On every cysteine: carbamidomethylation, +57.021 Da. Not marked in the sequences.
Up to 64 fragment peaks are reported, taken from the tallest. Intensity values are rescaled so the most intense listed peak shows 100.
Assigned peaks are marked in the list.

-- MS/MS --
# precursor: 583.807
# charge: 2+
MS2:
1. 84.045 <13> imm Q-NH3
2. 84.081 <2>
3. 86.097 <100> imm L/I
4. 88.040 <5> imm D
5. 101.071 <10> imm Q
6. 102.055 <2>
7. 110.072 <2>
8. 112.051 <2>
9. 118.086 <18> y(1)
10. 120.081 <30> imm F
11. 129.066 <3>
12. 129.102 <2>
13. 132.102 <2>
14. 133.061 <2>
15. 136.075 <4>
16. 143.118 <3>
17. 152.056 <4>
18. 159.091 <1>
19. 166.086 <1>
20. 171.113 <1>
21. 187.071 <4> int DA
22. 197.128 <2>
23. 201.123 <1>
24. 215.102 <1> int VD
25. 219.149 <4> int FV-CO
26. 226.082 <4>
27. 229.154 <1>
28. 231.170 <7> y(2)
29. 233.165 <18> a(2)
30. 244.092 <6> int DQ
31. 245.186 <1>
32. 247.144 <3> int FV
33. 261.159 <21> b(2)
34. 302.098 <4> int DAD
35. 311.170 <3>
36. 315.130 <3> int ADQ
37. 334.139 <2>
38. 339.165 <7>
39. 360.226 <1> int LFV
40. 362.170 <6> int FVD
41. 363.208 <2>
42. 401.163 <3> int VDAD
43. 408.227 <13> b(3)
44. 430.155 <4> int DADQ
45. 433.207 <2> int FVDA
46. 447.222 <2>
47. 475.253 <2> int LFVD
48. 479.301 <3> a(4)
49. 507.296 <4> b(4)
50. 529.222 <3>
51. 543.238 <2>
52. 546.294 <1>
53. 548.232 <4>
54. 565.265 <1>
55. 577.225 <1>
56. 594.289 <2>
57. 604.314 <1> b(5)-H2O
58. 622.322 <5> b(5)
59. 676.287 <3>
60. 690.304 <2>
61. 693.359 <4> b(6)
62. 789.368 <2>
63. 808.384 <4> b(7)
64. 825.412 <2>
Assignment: FLFVDADQIV
Assignment confidence: very high
Chemical formula: C56H83N11O16
Calculated monoisotopic mass: 1165.6019 Da
Explained intensity: 79%
Bond coverage: 8 of 9
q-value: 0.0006
Organism: Mus musculus
Precursor neutral mass: 1165.599 Da
Cleavage: one end was not made by the enzyme
Order not fixed by the main ion series: F1-L2

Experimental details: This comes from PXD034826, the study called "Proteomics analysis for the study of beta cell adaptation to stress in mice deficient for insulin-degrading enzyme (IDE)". The sample was prepared from Mus musculus. The proteins underwent trypsin digestion. The mass spectrometer used for acquisition was timsTOF. Multiply charged fragments may be listed at their singly charged m/z, since the data were charge-deconvoluted.